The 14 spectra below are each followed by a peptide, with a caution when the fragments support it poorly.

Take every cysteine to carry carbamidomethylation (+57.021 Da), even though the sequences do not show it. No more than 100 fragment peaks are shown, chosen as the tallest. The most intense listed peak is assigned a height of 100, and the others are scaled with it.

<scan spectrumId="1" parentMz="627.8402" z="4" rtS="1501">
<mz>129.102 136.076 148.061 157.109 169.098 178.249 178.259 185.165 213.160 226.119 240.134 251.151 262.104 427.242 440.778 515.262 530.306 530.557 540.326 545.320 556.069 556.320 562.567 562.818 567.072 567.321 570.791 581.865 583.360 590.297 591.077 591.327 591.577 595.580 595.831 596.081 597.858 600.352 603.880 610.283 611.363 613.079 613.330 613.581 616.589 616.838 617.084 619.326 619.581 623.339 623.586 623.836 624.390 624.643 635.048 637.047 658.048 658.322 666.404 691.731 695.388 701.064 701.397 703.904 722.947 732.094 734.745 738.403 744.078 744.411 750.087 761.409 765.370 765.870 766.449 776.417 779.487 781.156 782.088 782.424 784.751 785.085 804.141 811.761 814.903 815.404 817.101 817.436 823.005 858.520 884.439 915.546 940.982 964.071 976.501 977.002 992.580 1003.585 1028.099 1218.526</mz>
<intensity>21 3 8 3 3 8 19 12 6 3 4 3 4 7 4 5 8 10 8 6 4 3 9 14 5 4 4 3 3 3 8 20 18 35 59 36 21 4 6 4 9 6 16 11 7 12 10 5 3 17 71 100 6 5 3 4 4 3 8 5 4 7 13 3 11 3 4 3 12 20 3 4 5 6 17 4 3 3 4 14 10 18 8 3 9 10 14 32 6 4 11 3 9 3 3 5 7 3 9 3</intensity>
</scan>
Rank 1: RAAQLAIRVTNPNARLRSEENE
Posterior probability: 0.90
Elemental formula: C103H178N38O35
Error: +0.0 ppm
Ion assignments:
148.061	y1
262.104	y2
765.370	y13++
814.903	y14++
784.751	y21+++
427.242	b4
540.326	b5
611.363	b6
440.778	b8++
597.858	b11++
884.439	y15-NH3++
940.982	y16-NH3++
976.501	y17-NH3++
623.339	p-H2O++++
623.586	p-NH3++++
623.836	p-NH3++++ 13C
765.870	y13++ 13C
785.085	y21+++ 13C
815.404	y14++ 13C
977.002	y17-NH3++ 13C

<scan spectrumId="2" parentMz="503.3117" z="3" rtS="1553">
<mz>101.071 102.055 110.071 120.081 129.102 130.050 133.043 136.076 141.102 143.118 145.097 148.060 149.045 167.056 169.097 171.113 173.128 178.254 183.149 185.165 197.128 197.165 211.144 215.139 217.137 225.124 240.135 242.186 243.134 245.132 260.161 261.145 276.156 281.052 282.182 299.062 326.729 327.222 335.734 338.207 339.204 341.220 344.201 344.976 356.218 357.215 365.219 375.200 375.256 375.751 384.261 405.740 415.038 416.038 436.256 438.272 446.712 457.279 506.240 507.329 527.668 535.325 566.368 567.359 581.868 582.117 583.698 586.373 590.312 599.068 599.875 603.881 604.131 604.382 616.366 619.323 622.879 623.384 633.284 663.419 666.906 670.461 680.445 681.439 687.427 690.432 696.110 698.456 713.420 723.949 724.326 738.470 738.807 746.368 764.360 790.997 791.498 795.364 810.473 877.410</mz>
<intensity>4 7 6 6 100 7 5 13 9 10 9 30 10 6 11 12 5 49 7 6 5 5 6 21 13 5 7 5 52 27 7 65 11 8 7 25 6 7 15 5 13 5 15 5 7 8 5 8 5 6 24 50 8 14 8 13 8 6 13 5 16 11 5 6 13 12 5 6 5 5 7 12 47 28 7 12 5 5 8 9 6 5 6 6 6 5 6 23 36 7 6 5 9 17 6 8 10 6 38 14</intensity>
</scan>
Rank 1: KLKQSLPPGLAVKE
Posterior probability: 0.99
Elemental formula: C69H122N18O19
Error: -0.1 ppm
Ion assignments:
148.060	y1
276.156	y2
616.366	y6
713.420	y7
357.215	y7++
810.473	y8
405.740	y8++
242.186	b2
698.456	b6
567.359	b11++
130.050	y1-H2O
680.445	b6-H2O
341.220	b6-NH3++
438.272	b8-NH3++
670.461	a6
101.071	imm Q
102.055	imm E

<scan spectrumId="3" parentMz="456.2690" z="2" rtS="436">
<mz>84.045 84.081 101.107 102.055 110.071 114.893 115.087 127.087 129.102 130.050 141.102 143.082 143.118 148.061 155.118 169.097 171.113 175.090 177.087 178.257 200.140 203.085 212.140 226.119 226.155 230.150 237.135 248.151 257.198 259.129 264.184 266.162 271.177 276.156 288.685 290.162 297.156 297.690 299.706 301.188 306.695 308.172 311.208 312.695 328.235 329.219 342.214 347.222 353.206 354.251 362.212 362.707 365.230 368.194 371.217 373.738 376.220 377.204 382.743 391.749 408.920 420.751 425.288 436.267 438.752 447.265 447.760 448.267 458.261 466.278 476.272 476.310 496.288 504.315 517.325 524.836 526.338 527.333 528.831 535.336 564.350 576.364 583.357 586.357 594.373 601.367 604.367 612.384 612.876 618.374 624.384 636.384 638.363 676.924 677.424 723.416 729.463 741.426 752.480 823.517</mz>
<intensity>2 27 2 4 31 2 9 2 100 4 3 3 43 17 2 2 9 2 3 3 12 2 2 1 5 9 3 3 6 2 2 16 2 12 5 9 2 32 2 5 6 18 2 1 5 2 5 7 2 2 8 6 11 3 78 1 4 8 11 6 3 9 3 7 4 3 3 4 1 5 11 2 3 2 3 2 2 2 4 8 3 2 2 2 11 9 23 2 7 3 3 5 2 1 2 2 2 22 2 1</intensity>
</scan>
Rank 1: AVHKVTKE
Posterior probability: 0.99
Elemental formula: C40H70N12O12
Error: -0.2 ppm
Ion assignments:
148.061	y1
276.156	y2
377.204	y3
476.272	y4
604.367	y5
741.426	y6
371.217	y6++
420.751	y7++
171.113	b2
308.172	b3
436.267	b4
535.336	b5
636.384	b6
382.743	b7++
130.050	y1-H2O
259.129	y2-NH3
458.261	y4-H2O
586.357	y5-H2O
723.416	y6-H2O
362.212	y6-H2O++
362.707	y6-NH3++
290.162	b3-H2O
517.325	b5-H2O
618.374	b6-H2O
373.738	b7-H2O++
143.118	a2
447.265	p-H2O++
447.760	p-NH3++
212.140	internal TK-H2O
230.150	internal TK
237.135	internal VH
266.162	internal HK
311.208	internal KVT-H2O
329.219	internal KVT
365.230	internal VHK
466.278	internal HKVT
84.045	imm E-H2O
84.081	imm K-NH3
101.107	imm K
102.055	imm E
110.071	imm H

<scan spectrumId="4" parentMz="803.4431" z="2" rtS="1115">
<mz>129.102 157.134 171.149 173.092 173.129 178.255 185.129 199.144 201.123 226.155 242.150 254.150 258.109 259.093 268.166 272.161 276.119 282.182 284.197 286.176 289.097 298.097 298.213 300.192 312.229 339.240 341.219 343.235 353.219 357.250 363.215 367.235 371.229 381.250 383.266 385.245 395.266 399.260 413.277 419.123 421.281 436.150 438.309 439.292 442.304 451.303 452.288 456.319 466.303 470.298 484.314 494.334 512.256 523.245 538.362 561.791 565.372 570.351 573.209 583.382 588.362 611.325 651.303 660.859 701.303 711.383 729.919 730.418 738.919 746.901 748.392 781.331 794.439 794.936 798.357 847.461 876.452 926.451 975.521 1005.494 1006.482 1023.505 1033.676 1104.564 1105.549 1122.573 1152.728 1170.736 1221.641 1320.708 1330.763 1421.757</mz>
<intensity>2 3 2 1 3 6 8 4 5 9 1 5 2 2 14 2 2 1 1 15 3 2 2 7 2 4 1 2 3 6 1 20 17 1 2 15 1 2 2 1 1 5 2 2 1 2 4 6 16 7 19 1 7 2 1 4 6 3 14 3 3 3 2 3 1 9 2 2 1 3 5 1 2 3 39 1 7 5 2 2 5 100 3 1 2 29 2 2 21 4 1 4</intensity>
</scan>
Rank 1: IATVVVPKPKHCQE
Posterior probability: 0.99
Elemental formula: C71H120N20O20S
Error: +0.5 ppm
Ion assignments:
276.119	y2
436.150	y3
573.209	y4
701.303	y5
798.357	y6
926.451	y7
1023.505	y8
512.256	y8++
1122.573	y9
561.791	y9++
1221.641	y10
611.325	y10++
1320.708	y11
660.859	y11++
1421.757	y12
711.383	y12++
746.901	y13++
185.129	b2
286.176	b3
385.245	b4
484.314	b5
583.382	b6
1033.676	b10
1170.736	b11
1330.763	b12
729.919	b13++
258.109	y2-H2O
259.093	y2-NH3
419.123	y3-NH3
781.331	y6-NH3
1005.494	y8-H2O
1006.482	y8-NH3
1104.564	y9-H2O
1105.549	y9-NH3
268.166	b3-H2O
367.235	b4-H2O
466.303	b5-H2O
565.372	b6-H2O
1152.728	b11-H2O
157.134	a2
357.250	a4
456.319	a5
794.439	p-H2O++
794.936	p-NH3++
171.149	internal VV-CO
173.092	internal AT
173.129	internal TV-CO
199.144	internal VV
201.123	internal TV
226.155	internal PK
254.150	internal ATV-H2O
272.161	internal ATV
282.182	internal TVV-H2O
289.097	internal CQ
298.097	internal HC
298.213	internal VVV
300.192	internal TVV
363.215	internal PKH
371.229	internal ATVV
395.266	internal VVVP
399.260	internal TVVV
451.303	internal PKPK
523.245	internal PKHC
588.362	internal PKPKH
651.303	internal PKHCQ
748.392	internal PKPKHC
730.418	b13++ 13C

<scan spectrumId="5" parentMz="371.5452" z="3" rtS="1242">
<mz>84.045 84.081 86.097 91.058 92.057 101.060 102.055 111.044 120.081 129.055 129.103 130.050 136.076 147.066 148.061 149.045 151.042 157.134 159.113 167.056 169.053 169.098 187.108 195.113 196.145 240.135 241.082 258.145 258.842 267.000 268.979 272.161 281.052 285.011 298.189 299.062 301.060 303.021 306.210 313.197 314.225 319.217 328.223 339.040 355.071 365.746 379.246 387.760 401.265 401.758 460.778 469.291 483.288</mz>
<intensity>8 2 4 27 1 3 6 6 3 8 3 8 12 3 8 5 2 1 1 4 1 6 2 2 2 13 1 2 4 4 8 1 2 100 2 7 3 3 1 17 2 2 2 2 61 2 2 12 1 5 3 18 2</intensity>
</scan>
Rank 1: RKLRTFYE
Posterior probability: 0.90
Elemental formula: C51H81N15O13
Error: -0.1 ppm
Ion assignments:
148.061	y1
328.223	b5++
401.758	b6++
483.288	b7++
130.050	y1-H2O
319.217	b5-H2O++
84.045	imm E-H2O
84.081	imm K-NH3
86.097	imm L/I
102.055	imm E
120.081	imm F
136.076	imm Y

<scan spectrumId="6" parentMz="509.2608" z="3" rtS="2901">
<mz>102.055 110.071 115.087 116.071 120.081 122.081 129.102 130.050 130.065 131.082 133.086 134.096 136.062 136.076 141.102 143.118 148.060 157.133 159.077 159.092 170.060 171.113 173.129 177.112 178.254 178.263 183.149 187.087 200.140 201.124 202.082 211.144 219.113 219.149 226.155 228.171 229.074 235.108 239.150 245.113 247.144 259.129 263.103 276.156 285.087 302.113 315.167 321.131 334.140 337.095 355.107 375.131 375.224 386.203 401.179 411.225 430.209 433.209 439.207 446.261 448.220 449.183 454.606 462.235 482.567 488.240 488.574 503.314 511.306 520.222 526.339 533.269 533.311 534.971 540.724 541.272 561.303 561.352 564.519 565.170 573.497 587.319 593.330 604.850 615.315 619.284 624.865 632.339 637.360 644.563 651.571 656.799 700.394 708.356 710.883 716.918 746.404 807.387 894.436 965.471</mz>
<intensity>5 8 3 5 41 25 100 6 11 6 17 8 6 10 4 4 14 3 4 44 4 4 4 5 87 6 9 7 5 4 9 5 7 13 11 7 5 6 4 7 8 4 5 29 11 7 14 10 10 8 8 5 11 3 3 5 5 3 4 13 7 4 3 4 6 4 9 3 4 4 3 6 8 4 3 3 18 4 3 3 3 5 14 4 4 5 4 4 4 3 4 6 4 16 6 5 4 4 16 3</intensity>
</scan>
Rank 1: FVSNLAWDFAVKE
Posterior probability: 0.99
Elemental formula: C73H104N16O20
Error: -0.5 ppm
Ion assignments:
148.060	y1
276.156	y2
375.224	y3
446.261	y4
593.330	y5
708.356	y6
894.436	y7
965.471	y8
247.144	b2
448.220	b4
561.303	b5
632.339	b6
130.050	y1-H2O
259.129	y2-NH3
439.207	y7-NH3++
430.209	b4-H2O
615.315	b6-NH3
219.149	a2
533.311	a5
315.167	internal SNL
334.140	internal DFA
386.203	internal SNLA
433.209	internal DFAV
449.183	internal WDF
520.222	internal AWDF
102.055	imm E
120.081	imm F
159.092	imm W

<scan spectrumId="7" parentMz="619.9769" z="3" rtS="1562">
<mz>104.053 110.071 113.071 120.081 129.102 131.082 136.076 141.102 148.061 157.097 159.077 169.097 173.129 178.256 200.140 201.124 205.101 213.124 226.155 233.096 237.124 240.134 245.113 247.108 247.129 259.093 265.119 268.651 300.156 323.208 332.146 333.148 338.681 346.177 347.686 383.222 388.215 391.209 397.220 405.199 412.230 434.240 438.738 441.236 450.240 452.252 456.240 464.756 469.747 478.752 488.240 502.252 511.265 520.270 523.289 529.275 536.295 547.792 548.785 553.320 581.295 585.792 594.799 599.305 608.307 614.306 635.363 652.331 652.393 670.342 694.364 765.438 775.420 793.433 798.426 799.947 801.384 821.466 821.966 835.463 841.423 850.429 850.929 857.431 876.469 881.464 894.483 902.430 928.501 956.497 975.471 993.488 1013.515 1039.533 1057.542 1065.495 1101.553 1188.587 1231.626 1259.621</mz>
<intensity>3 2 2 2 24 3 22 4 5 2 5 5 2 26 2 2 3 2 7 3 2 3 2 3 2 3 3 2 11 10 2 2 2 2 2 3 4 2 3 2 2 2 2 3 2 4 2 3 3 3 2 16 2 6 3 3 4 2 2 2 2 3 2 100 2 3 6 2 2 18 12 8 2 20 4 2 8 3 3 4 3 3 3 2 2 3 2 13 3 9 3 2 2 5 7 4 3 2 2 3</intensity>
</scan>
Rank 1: GTPRGPQVYTMAPPKEE
Posterior probability: 0.99
Elemental formula: C81H128N22O26S
Error: -0.1 ppm
Ion assignments:
148.061	y1
405.199	y3
502.252	y4
599.305	y5
300.156	y5++
670.342	y6
801.384	y7
902.430	y8
1065.495	y9
850.429	y15++
159.077	b2
412.230	b4
694.364	b7
347.686	b7++
793.433	b8
397.220	b8++
956.497	b9
478.752	b9++
1057.542	b10
529.275	b10++
1188.587	b11
594.799	b11++
1259.621	b12
259.093	y2-H2O
581.295	y5-H2O
652.331	y6-H2O
841.423	y15-H2O++
338.681	b7-H2O++
775.420	b8-H2O
388.215	b8-H2O++
469.747	b9-H2O++
1039.533	b10-H2O
520.270	b10-H2O++
585.792	b11-H2O++
131.082	a2
765.438	a8
928.501	a9
1231.626	a12
614.306	p-NH3+++
141.102	internal AP-CO
169.097	internal AP
205.101	internal TM-CO
226.155	internal PK
233.096	internal TM
237.124	internal YT-CO
247.108	internal YT-H2O
265.119	internal YT
323.208	internal PPK
452.252	internal PPKE
536.295	internal PRGPQ
635.363	internal PRGPQV
104.053	imm M
136.076	imm Y
850.929	y15++ 13C

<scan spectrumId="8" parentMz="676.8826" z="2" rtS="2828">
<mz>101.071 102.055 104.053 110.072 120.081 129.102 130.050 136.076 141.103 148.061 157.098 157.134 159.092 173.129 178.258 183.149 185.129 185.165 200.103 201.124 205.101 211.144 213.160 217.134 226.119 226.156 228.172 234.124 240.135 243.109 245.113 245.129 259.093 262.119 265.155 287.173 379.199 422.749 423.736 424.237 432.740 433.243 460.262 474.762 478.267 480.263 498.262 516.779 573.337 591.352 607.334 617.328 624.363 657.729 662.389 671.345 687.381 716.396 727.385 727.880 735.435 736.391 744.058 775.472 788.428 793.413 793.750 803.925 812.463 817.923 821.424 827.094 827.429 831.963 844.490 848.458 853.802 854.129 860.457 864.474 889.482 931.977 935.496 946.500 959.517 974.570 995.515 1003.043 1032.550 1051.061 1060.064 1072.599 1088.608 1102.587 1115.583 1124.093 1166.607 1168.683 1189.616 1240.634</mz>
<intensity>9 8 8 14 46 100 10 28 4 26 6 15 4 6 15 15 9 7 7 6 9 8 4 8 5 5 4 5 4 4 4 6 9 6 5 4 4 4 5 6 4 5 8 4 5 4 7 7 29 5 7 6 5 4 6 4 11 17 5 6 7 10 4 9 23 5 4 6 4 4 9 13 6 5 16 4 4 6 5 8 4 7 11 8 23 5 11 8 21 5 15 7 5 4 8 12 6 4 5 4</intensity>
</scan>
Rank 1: YSKVLAIAQNFV
Posterior probability: 0.99
Elemental formula: C64H101N15O17
Error: +0.5 ppm
Ion assignments:
265.155	y2
379.199	b3
478.267	b4
591.352	b5
662.389	b6
775.472	b7
974.570	b9
1088.608	b10
573.337	b5-H2O
101.071	imm Q
120.081	imm F
136.076	imm Y

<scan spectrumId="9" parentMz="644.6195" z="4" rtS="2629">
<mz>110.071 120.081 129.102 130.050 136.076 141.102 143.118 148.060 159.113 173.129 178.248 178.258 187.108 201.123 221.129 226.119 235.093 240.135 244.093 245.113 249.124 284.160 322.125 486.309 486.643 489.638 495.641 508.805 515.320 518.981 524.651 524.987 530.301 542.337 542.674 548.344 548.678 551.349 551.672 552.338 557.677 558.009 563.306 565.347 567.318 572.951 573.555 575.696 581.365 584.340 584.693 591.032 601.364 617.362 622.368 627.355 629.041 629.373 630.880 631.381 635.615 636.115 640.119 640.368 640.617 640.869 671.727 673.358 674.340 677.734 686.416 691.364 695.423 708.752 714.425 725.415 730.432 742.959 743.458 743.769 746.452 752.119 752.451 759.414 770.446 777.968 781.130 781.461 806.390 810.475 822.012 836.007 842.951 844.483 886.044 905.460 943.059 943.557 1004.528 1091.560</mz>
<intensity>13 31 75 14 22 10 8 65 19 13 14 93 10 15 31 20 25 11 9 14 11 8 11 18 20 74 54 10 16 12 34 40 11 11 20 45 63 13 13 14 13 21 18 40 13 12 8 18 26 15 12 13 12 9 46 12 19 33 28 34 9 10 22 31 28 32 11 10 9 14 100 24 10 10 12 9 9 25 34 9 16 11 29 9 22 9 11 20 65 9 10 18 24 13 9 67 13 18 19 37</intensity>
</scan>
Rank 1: RLVTYRNLINKLSVVDQKLSSE
Posterior probability: 0.99
Elemental formula: C113H195N33O35
Error: -0.2 ppm
Ion assignments:
148.060	y1
235.093	y2
322.125	y3
563.306	y5
691.364	y6
806.390	y7
905.460	y8
1004.528	y9
1091.560	y10
508.805	b8++
565.347	b9++
622.368	b10++
686.416	b11++
742.959	b12++
495.641	b12+++
524.651	b13+++
836.007	b14++
557.677	b14+++
943.059	b16++
629.041	b16+++
671.727	b17+++
714.425	b18+++
752.119	b19+++
781.130	b20+++
130.050	y1-H2O
673.358	y6-H2O
674.340	y6-NH3
777.968	b13-NH3++
640.119	p-H2O++++
640.368	p-NH3++++
136.076	imm Y
524.987	b13+++ 13C
558.009	b14+++ 13C
629.373	b16+++ 13C
640.617	p-NH3++++ 13C
640.869	p-NH3++++ 13C2
743.458	b12++ 13C
752.451	b19+++ 13C
781.461	b20+++ 13C
943.557	b16++ 13C

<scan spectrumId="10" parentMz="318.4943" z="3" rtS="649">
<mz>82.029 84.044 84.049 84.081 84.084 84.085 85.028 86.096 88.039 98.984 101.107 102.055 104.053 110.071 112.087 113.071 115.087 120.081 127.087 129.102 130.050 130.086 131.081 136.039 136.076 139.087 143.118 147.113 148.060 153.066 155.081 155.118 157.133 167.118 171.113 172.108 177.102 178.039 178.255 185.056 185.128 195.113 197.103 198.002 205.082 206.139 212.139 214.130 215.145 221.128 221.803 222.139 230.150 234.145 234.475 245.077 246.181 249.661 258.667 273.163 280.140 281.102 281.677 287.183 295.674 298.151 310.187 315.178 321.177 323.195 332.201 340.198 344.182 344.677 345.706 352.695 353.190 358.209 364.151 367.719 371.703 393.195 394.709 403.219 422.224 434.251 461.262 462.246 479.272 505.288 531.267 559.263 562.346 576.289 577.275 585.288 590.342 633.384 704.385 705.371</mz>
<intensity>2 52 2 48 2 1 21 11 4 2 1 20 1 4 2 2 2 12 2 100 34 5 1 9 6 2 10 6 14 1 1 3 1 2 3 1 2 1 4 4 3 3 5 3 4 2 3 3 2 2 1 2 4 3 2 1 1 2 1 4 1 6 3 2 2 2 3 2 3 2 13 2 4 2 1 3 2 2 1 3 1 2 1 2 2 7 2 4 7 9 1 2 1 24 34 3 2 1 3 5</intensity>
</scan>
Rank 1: TKGRTFDE
Posterior probability: 0.75
Other possibilities: GRTFKDET [0.10]
More than one peptide fits the precursor and some of the fragments.
Ion assignments, assuming the first:
148.060	y1
230.150	b2
222.139	b4++
130.050	y1-H2O
245.077	y2-H2O
212.139	b2-H2O
394.709	b7-H2O++
84.044	imm E-H2O
84.081	imm K-NH3
88.039	imm D
101.107	imm K
102.055	imm E
112.087	imm R-NH3
120.081	imm F

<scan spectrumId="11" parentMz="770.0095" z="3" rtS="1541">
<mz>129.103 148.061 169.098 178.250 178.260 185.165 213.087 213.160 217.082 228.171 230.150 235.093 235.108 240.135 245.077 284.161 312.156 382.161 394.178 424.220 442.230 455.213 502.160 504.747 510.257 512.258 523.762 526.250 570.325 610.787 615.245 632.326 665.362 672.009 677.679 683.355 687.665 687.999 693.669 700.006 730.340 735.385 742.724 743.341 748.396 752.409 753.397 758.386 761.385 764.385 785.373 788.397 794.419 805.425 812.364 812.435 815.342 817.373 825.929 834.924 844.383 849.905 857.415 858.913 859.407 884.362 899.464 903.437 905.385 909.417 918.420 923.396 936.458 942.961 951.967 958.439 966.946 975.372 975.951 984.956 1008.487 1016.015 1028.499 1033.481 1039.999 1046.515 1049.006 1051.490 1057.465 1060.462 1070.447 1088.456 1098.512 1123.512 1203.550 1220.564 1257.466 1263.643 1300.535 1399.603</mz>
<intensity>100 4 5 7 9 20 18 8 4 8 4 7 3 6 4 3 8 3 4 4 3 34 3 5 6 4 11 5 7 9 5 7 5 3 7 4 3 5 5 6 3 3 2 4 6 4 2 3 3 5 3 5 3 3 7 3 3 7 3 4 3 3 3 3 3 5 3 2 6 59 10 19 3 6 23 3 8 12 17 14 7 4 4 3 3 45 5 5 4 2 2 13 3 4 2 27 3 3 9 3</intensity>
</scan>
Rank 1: DETKPEDCIPDVPGNEHARE
Posterior probability: 0.99
Elemental formula: C94H146N28O38S
Error: -0.3 ppm
Ion assignments:
148.061	y1
512.258	y4
812.364	y7
909.417	y8
455.213	y8++
1008.487	y9
504.747	y9++
1123.512	y10
1220.564	y11
610.787	y11++
245.077	b2
815.342	b7
975.372	b8
1088.456	b9
1300.535	b11
1399.603	b12
1203.550	y11-NH3
1070.447	b9-H2O
217.082	a2
1060.462	a9
312.156	internal PDV
502.160	internal PEDC
615.245	internal PEDCI

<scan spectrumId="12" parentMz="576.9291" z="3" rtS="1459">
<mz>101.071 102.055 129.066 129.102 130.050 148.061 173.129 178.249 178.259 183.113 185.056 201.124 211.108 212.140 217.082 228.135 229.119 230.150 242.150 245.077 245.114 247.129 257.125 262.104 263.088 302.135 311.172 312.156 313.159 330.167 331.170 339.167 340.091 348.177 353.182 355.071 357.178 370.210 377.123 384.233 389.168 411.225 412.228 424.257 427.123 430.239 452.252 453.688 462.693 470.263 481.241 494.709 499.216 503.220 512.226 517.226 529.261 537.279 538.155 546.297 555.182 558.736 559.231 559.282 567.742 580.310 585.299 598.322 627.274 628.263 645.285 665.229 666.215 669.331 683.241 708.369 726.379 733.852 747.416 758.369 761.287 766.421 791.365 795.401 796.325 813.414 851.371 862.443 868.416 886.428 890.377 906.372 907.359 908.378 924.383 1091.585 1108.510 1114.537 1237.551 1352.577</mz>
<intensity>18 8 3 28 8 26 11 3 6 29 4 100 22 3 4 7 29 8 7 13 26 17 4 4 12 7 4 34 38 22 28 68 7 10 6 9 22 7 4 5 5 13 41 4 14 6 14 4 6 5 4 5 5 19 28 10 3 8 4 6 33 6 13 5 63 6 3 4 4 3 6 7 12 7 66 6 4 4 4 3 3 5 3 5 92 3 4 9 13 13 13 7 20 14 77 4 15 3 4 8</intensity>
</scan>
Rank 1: TKPARPDPIDMDEDE
Posterior probability: 0.90
Elemental formula: C71H113N19O29S
Error: -1.0 ppm
Ion assignments:
148.061	y1
263.088	y2
230.150	b2
766.421	b7
1091.585	b10
546.297	b10++
669.331	b12++
733.852	b13++
791.365	b14++
130.050	y1-H2O
245.077	y2-H2O
212.140	b2-H2O
102.055	imm E

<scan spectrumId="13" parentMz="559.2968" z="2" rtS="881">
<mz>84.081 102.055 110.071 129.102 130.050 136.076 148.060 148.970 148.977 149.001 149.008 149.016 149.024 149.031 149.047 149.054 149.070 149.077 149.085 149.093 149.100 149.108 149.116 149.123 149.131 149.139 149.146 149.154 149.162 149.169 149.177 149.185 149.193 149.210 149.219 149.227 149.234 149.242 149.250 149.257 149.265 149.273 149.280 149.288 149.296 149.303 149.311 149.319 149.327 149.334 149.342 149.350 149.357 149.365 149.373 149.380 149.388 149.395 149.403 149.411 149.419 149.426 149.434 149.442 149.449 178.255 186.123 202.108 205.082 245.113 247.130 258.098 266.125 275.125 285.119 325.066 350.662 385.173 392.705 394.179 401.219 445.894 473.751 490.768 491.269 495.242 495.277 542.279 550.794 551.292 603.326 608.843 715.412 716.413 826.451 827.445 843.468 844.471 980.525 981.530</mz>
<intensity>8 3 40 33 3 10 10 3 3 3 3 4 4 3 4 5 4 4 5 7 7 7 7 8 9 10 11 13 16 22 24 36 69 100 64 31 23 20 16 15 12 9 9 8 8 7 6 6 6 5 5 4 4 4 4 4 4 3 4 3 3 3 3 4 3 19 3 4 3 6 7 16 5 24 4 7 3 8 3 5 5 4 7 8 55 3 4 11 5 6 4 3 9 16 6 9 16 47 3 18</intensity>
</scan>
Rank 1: HHQLQRIGE
Posterior probability: 0.90
Elemental formula: C47H76N18O14
Error: +0.2 ppm
Ion assignments:
148.060	y1
205.082	y2
715.412	y6
843.468	y7
980.525	y8
490.768	y8++
275.125	b2
130.050	y1-H2O
385.173	b3-H2O
247.130	a2
102.055	imm E
110.071	imm H

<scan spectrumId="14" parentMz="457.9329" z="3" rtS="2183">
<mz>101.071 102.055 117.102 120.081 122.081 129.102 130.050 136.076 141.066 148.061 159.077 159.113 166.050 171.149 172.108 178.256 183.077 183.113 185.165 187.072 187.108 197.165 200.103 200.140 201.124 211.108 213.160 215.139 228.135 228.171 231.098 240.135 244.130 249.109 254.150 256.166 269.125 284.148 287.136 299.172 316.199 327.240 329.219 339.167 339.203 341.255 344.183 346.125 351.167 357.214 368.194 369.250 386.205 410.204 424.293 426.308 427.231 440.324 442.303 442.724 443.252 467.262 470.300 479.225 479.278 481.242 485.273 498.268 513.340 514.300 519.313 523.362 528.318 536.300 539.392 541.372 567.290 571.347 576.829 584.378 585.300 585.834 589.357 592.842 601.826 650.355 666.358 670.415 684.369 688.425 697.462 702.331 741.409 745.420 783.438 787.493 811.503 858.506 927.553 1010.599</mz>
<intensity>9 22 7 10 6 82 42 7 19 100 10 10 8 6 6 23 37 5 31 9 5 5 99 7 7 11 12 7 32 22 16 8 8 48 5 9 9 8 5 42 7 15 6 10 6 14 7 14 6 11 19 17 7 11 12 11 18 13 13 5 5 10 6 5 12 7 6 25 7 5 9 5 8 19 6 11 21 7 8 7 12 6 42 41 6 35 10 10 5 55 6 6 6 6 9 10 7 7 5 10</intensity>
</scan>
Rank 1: AQVQASVVKVLTE
Posterior probability: 0.99
Elemental formula: C60H106N16O20
Error: -0.0 ppm
Ion assignments:
148.061	y1
249.109	y2
589.357	y5
688.425	y6
787.493	y7
200.103	b2
299.172	b3
427.231	b4
498.268	b5
585.300	b6
684.369	b7
783.438	b8
1010.599	b10
130.050	y1-H2O
231.098	y2-H2O
344.183	y3-H2O
443.252	y4-H2O
571.347	y5-H2O
670.415	y6-H2O
927.553	y9-H2O
183.077	b2-NH3
410.204	b4-NH3
481.242	b5-NH3
567.290	b6-H2O
666.358	b7-H2O
172.108	a2
141.066	internal AS-H2O
159.077	internal AS
159.113	internal SV-CO
185.165	internal VL-CO
187.108	internal SV
200.140	internal QV-CO
213.160	internal VL
215.139	internal LT
228.135	internal QV
228.171	internal VK
269.125	internal QAS-H2O
287.136	internal QAS
327.240	internal VVK
341.255	internal KVL
357.214	internal ASVV
386.205	internal VQAS
426.308	internal VVKV
440.324	internal VKVL
442.303	internal KVLT
101.071	imm Q
102.055	imm E

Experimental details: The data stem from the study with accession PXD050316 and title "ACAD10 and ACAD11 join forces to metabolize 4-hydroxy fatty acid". The specimen is from Homo sapiens. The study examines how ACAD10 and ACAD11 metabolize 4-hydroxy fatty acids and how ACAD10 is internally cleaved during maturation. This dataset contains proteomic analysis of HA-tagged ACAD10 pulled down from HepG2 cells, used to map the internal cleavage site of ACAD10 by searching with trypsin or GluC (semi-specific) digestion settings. Conditions of this sample: material: cell lysate affinity pull-down; extract: anti-HA pull-down. Protease used: Glu-C. MS instrument: Orbitrap Fusion Lumos | fragmentation: HCD.